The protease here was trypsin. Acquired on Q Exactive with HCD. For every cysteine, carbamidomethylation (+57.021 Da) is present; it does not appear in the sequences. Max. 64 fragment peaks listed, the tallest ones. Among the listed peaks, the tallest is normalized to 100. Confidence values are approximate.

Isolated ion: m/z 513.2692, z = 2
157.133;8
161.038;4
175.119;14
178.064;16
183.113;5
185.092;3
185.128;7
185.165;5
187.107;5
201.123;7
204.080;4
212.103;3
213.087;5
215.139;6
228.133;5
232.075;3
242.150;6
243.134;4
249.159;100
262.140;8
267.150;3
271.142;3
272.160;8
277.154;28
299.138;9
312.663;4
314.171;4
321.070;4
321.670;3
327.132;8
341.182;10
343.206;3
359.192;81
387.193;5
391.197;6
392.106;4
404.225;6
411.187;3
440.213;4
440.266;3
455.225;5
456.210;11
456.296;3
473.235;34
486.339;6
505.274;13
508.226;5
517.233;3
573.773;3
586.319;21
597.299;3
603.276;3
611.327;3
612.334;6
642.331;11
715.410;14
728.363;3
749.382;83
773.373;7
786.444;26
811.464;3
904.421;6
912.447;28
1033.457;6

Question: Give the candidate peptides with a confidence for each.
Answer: LYYINPDK
Match probability: 99%

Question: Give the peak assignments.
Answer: PD-CO internal at 185.09, NP internal at 212.10, PD internal at 213.09, IN internal at 228.13, a2 at 249.16, y2 at 262.14, b2 at 277.15, YY-CO internal at 299.14, YY internal at 327.13, y3-H2O at 341.18, y3 at 359.19, YIN internal at 391.20, b3 at 440.21, y4-H2O at 455.23, y4-NH3 at 456.21, y4 at 473.24, y5 at 586.32, y6 at 749.38, y7 at 912.45

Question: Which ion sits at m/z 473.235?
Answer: The peak at m/z 473.235 is the ion y4, which here means the last 4 residues (NPDK), charge 1+.

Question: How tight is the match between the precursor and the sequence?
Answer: From the calculated m/z, 513.2687, an error of +0.9 ppm follows.